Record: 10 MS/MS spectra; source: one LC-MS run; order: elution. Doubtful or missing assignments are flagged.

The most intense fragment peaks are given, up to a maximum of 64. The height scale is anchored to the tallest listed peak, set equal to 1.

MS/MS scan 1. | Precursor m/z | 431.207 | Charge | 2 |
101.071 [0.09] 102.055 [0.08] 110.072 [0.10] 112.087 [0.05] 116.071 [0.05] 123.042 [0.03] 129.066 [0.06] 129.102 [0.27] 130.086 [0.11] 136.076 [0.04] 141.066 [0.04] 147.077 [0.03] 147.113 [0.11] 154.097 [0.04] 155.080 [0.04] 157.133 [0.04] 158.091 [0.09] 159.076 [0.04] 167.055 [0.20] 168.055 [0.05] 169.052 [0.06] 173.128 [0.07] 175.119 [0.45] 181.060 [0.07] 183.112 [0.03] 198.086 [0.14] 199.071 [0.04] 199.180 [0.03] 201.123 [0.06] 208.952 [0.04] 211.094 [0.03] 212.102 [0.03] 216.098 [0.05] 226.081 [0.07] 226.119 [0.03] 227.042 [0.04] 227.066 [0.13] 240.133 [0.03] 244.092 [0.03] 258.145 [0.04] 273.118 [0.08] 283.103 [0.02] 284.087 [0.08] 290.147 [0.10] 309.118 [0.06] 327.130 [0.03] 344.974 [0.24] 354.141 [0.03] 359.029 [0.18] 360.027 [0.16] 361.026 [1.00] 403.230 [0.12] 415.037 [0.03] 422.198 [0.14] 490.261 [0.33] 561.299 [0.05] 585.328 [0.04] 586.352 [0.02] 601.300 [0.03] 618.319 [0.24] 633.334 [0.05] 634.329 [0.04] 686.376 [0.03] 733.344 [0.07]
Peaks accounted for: y1 = 175.119, y2 = 290.147, y3 = 403.230, y4 = 490.261, y5 = 561.299, y6 = 618.319, y7 = 733.344, b2 = 244.092, y1-17 = 158.091, y6-17 = 601.300, b2-18 = 226.081, b2-17 = 227.066, b3-18 = 283.103, b3-17 = 284.087, b4-18 = 354.141, a1 = 101.071, a2 = 216.098, a3 = 273.118, precursor-18^2 = 422.198, imm R-17 = 112.087
Top candidate: QDGASIDR - very high
Mods: none
Intensity explained: 36%
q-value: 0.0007
Specificity: one end was not made by the enzyme

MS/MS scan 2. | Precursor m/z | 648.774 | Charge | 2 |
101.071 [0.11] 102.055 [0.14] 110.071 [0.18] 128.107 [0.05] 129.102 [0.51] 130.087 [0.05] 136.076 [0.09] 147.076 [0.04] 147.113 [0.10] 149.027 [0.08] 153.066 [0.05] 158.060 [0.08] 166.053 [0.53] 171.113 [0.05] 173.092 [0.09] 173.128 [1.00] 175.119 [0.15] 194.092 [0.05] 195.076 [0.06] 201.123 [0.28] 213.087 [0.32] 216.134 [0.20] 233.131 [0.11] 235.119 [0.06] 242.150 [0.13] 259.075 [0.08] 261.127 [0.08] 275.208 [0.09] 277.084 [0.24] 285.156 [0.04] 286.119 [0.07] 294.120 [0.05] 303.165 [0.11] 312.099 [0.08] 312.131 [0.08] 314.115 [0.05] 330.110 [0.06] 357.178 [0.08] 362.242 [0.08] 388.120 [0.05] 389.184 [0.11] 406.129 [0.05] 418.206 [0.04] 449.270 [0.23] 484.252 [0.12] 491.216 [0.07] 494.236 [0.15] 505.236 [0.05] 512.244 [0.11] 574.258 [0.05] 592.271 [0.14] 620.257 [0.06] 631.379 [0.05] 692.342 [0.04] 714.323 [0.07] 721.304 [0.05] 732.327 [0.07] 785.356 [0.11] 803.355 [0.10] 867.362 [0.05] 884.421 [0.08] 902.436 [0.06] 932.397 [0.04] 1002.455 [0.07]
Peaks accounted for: y1 = 166.053, b2 = 201.123, b5 = 512.244, b9 = 1002.455, y2-18 = 277.084, y3-18 = 406.129, y6-64 = 721.304, b4-18 = 357.178, b5-18 = 494.236, b7-18 = 692.342, a2 = 173.128, a5 = 484.252, SSH-18 internal = 294.120, SSH internal = 312.131, PTYE internal = 491.216, PTYEE internal = 620.257, imm E = 102.055, imm H = 110.071, imm Y = 136.076
Top candidate: TVSSHPTYEEM[Oxidation] - moderate

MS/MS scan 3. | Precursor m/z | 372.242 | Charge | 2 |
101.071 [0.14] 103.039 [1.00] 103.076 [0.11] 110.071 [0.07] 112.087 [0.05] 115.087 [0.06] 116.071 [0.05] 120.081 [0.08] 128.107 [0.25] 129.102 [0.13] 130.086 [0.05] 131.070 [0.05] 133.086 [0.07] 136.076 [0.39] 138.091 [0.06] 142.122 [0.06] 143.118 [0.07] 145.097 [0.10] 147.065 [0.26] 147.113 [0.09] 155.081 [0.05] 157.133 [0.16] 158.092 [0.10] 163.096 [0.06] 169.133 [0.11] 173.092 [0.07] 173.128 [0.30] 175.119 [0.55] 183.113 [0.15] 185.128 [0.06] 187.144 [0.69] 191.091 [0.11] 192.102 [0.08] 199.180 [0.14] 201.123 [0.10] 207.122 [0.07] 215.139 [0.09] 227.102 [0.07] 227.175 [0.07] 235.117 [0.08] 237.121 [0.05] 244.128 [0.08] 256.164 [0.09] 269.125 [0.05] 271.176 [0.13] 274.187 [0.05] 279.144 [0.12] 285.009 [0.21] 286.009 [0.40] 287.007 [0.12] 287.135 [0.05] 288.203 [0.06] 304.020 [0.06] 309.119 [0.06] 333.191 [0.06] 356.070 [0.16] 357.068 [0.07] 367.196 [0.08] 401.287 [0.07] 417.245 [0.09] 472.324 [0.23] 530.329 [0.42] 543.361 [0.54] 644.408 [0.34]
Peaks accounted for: y1 = 175.119, y2 = 288.203, y3 = 401.287, y4 = 472.324, y5 = 543.361, y6 = 644.408, b2 = 201.123, y1-17 = 158.092, y2-17 = 271.176, b2-18 = 183.113, a2 = 173.128, TAA internal = 244.128, AAL internal = 256.164, imm R-17 = 112.087
Top candidate: VTAALLR - very high
Mods: none
Intensity explained: 28%
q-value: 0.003
Specificity: one end was not made by the enzyme

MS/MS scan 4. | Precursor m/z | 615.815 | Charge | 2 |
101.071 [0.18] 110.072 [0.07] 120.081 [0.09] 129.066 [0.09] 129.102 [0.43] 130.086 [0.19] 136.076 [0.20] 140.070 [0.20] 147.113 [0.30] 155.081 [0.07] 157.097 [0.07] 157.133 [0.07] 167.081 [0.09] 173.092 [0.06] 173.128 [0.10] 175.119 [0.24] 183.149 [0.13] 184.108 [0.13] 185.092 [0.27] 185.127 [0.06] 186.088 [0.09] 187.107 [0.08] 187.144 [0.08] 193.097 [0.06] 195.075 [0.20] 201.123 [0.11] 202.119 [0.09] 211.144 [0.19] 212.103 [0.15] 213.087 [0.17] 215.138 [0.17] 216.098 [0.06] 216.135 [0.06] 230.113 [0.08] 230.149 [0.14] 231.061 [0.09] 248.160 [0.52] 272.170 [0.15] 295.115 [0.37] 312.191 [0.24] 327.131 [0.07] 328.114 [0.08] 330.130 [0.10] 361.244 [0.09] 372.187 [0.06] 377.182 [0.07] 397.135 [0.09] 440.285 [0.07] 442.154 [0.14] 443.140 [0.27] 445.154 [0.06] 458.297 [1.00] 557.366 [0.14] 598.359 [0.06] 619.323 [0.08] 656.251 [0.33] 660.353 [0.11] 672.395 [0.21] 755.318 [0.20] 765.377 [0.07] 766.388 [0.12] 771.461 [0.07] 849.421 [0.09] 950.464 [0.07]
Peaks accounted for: y1 = 147.113, y2 = 248.160, y3 = 361.244, y4 = 458.297, y5 = 557.366, y6 = 672.395, y7 = 771.461, b2 = 230.113, y1-18 = 129.102, y1-17 = 130.086, y2-18 = 230.149, y4-18 = 440.285, b2-18 = 212.103, b2-17 = 213.087, b3-18 = 327.131, b3-17 = 328.114, b4-18 = 442.154, b4-17 = 443.140, b6-18 = 656.251, b7-18 = 755.318, a1 = 101.071, a2 = 202.119, PL-28 internal = 183.149, LT-28 internal = 187.144, PL internal = 211.144, LT internal = 215.138, DD internal = 231.061, PLT internal = 312.191, DDV internal = 330.130, DDVD internal = 445.154
Top candidate: QTDDVDVPLTK - very high
Mods: none
Intensity explained: 61%
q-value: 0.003
Specificity: one end was not made by the enzyme

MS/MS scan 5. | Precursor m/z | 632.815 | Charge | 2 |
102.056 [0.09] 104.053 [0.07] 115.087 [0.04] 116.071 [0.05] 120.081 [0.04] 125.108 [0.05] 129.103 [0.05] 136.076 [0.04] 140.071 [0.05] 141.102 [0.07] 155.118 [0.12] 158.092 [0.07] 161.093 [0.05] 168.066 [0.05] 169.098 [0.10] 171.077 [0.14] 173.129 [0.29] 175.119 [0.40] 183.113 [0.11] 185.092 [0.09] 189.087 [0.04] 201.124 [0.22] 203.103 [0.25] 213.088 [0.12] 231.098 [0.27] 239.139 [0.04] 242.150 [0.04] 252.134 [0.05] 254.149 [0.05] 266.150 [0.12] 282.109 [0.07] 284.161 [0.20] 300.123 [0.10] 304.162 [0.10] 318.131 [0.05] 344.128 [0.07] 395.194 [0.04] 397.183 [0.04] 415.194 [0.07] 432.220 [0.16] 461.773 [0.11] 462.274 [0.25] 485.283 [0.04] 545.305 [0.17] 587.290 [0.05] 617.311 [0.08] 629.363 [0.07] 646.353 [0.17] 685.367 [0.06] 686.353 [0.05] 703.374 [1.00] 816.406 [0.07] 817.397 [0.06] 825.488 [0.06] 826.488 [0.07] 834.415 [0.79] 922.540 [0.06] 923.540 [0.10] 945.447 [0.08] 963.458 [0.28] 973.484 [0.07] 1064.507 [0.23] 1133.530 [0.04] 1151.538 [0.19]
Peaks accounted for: y1 = 175.119, y2 = 304.162, y3 = 432.220, y4 = 545.305, y5 = 646.353, y6 = 703.374, y7 = 834.415, y8 = 963.458, y9 = 1064.507, y10 = 1151.538, b2 = 201.124, y1-17 = 158.092, y3-17 = 415.194, y6-18 = 685.367, y6-17 = 686.353, y7-18 = 816.406, y8-18 = 945.447, y10-18 = 1133.530, b2-18 = 183.113, b3-18 = 284.161, a2 = 173.129, ST-28 internal = 161.093, ST-18 internal = 171.077, ST internal = 189.087, TE-28 internal = 203.103, TE-18 internal = 213.088, TE internal = 231.098, LQ internal = 242.150, STE internal = 318.131, imm E = 102.056, imm M = 104.053
Top candidate: LSTEMGTLQER - very high
Mods: none
Intensity explained: 72%
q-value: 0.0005
Protein match: ATP synthase subunit beta, chloroplastic (atpB, P19366)
Location: 302-312
Specificity: one end was not made by the enzyme

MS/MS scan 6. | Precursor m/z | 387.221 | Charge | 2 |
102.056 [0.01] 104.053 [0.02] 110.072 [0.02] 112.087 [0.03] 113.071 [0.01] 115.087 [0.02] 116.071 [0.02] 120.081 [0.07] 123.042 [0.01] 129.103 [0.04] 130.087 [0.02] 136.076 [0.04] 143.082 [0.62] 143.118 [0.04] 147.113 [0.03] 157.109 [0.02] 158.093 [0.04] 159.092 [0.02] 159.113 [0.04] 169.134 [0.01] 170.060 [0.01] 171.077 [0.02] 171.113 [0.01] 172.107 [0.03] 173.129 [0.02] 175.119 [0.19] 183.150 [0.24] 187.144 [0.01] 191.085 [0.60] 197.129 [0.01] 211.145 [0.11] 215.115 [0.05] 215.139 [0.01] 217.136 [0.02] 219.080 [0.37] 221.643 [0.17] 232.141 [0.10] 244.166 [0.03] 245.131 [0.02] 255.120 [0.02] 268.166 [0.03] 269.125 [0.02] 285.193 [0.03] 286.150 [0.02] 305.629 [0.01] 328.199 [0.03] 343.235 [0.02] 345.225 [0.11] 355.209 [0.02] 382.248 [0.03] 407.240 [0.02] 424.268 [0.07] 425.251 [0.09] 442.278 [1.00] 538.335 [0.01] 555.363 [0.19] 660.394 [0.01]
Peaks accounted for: y1 = 175.119, y2 = 232.141, y3 = 345.225, y4 = 442.278, y4^2 = 221.643, y5 = 555.363, b2 = 219.080, y1-18 = 157.109, y1-17 = 158.093, y2-17 = 215.115, y3-17 = 328.199, y4-18 = 424.268, y4-17 = 425.251, y5-17 = 538.335, a2 = 191.085, IG-28 internal = 143.118, IG internal = 171.113, IP-28 internal = 183.150, IP internal = 211.145, MI-28 internal = 217.136, MI internal = 245.131, PIG internal = 268.166, imm M = 104.053, imm R-17 = 112.087
Top candidate: SMIPIGR - very high
Mods: none
Intensity explained: 73%
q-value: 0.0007
Protein match: ATP synthase subunit alpha, chloroplastic (atpA, P56757)
Location: 156-162
Specificity: one end was not made by the enzyme

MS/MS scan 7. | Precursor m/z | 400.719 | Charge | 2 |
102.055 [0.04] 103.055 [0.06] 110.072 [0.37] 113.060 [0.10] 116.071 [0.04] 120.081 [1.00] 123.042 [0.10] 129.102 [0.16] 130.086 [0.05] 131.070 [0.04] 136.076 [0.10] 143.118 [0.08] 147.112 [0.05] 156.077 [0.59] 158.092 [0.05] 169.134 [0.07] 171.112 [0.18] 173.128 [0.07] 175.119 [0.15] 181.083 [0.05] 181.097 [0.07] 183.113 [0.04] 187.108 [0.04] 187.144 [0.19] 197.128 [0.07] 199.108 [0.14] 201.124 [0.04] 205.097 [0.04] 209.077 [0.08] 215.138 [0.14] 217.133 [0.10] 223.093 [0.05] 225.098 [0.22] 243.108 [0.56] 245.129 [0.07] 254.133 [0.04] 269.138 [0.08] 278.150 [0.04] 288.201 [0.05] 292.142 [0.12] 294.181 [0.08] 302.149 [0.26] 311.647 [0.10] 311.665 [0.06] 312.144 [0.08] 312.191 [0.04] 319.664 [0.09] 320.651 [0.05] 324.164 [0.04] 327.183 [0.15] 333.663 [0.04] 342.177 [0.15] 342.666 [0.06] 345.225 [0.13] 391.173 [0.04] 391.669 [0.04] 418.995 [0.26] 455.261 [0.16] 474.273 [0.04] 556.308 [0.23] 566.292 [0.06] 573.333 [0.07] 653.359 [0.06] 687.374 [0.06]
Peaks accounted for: y1 = 156.077, y2 = 243.108, y3 = 342.177, y4 = 455.261, y5 = 556.308, y6 = 653.359, y6^2 = 327.183, b2 = 245.129, y2-18 = 225.098, y3-18 = 324.164, a2 = 217.133, PT-28 internal = 171.112, PT-18 internal = 181.097, VS internal = 187.108, TL-28 internal = 187.144, TL-18 internal = 197.128, PT internal = 199.108, TL internal = 215.138, PTL-18 internal = 294.181, PTL internal = 312.191, imm H = 110.072, imm F = 120.081
Top candidate: FPTLVSH - very high
Mods: none
Intensity explained: 59%
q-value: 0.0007
Specificity: one end was not made by the enzyme

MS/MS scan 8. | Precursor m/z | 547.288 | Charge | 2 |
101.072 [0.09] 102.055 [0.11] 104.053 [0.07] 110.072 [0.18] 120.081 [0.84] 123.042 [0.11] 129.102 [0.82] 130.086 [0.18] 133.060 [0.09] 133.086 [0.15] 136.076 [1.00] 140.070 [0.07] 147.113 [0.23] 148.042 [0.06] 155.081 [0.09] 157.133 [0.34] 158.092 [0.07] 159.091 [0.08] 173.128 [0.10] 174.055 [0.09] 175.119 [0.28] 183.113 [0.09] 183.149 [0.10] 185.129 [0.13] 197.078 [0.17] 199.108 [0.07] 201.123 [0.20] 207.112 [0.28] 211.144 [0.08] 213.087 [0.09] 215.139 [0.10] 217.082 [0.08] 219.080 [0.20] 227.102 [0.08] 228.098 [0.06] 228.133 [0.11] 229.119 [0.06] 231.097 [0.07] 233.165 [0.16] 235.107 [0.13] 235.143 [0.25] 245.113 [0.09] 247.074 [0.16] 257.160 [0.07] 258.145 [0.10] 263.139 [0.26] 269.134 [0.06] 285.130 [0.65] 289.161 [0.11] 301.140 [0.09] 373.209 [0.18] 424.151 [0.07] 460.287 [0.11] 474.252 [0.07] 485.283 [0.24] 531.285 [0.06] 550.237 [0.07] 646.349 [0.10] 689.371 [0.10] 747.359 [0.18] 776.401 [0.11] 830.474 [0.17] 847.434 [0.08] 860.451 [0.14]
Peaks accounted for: y1 = 147.113, y5 = 689.371, y1-18 = 129.102, y1-17 = 130.086, y2-18 = 257.160, y2-17 = 258.145, imm Q = 101.072, imm E = 102.055, imm F = 120.081, imm W = 159.091
Top candidate: KFEDWIQK - low

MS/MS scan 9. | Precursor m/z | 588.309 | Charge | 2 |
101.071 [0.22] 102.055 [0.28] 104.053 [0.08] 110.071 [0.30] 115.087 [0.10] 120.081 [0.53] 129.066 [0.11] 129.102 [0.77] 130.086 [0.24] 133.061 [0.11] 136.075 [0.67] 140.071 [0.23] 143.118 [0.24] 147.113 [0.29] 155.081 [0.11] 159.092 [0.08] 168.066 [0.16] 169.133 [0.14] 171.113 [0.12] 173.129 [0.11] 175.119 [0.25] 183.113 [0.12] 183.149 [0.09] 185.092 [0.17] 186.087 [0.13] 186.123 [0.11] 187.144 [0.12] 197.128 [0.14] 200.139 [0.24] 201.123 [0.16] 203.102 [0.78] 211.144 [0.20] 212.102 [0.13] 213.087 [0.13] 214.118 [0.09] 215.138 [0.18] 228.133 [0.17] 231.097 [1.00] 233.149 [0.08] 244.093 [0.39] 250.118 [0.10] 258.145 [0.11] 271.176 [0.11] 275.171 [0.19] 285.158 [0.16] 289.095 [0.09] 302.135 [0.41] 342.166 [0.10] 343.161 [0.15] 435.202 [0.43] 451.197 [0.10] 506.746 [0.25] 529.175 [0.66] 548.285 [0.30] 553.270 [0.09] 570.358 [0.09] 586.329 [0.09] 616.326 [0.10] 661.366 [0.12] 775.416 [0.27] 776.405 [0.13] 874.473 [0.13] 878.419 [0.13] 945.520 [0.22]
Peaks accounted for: y1 = 147.113, y3 = 275.171, y4 = 435.202, y5 = 548.285, y6 = 661.366, y7 = 775.416, y8 = 874.473, y9 = 945.520, b2 = 231.097, b3 = 302.135, y1-18 = 129.102, y1-17 = 130.086, y2-18 = 200.139, y2-17 = 201.123, y3-17 = 258.145, b2-18 = 213.087, a2 = 203.102, AVN internal = 285.158, C[Carbamidomethyl]GA internal = 289.095, imm E = 102.055
Top candidate: TEAVNLLC[Carbamidomethyl]GAK - very high
Mods: carbamidomethylation on C8
Intensity explained: 45%
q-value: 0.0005
Specificity: one end was not made by the enzyme

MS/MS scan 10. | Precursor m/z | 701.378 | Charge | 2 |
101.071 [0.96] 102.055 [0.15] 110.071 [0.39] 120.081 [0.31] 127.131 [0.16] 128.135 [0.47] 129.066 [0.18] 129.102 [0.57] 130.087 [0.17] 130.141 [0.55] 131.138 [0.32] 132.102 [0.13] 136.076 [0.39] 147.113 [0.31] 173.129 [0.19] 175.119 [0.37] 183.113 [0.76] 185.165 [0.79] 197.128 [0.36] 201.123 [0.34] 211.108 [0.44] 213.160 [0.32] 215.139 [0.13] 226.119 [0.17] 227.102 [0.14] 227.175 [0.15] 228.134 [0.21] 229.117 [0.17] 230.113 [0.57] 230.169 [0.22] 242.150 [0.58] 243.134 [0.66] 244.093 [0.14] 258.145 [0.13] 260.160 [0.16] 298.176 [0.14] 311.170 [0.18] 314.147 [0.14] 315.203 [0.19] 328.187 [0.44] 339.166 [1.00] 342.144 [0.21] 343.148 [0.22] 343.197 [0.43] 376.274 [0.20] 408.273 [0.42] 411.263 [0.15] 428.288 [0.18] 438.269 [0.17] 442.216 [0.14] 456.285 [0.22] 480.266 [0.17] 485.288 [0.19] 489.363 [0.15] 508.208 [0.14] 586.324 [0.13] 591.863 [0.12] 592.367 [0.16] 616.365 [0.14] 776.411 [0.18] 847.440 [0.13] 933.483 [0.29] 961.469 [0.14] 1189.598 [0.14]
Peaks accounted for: y1 = 147.113, y5 = 616.365, y10 = 1189.598, b2 = 213.160, b3 = 328.187, y1-18 = 129.102, y1-17 = 130.087, y2-18 = 258.145, a2 = 185.165, imm Q = 101.071, imm E = 102.055
Top candidate: VLDLTEDQLVEK - high
Mods: none
Intensity explained: 22%
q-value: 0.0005
Specificity: one end was not made by the enzyme

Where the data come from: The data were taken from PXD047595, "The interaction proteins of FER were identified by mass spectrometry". Material from Arabidopsis thaliana was analysed. Digestion protease: trypsin. Fragment spectra were generated by HCD and measured on Q Exactive Plus.